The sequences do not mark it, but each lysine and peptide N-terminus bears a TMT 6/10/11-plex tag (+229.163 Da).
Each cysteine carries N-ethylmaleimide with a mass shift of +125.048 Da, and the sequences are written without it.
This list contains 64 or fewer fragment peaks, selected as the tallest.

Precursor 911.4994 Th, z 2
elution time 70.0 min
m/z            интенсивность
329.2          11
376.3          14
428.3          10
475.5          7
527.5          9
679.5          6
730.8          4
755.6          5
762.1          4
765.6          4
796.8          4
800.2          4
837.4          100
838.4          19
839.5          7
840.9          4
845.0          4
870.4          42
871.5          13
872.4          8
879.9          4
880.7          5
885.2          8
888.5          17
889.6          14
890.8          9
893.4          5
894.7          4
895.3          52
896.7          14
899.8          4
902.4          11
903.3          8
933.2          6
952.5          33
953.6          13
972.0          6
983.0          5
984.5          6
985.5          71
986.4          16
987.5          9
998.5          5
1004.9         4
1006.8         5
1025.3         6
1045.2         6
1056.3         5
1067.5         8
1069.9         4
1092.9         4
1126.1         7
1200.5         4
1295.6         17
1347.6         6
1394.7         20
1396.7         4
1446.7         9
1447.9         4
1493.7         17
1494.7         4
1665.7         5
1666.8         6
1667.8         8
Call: VVVCDN(deam)GTGFVK
Assignment confidence: 0.98
Theoretical neutral mass: 1820.9748 Da
Precursor error: +5.2 ppm
Explained intensity: 61%
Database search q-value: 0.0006
Observed mass: 1820.984 Da
Fragment ions:
y(1) +K: 376.3
y(2) +V: 475.5
y(4) +GF: 679.5
y(6) +GT: 837.4
y(7) +N(deam): 952.5
y(8) +D: 1067.5
y(9) +C: 1295.6
y(10) +V: 1394.7
y(11) +V: 1493.7
b(1) +V: 329.2
b(2) +V: 428.3
b(3) +V: 527.5
b(5) +CD: 870.4
b(6) +N(deam): 985.5
b(9) +GTG: 1200.5
b(10) +F: 1347.6
b(11) +V: 1446.7
parent-H2O(2+): 902.4
y(6)+i: 838.4
b(5)+i: 871.5
y(7)+i: 953.6
b(6)+i: 986.4
b(11)+i: 1447.9
y(11)+i: 1494.7

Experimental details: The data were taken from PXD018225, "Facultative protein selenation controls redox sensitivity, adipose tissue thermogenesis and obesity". The sample was obtained from Mus musculus. Digestion protease: trypsin. Fragment spectra were generated by CID and measured on LTQ Orbitrap Velos. Expect fragment mass errors of up to 0.5 m/z.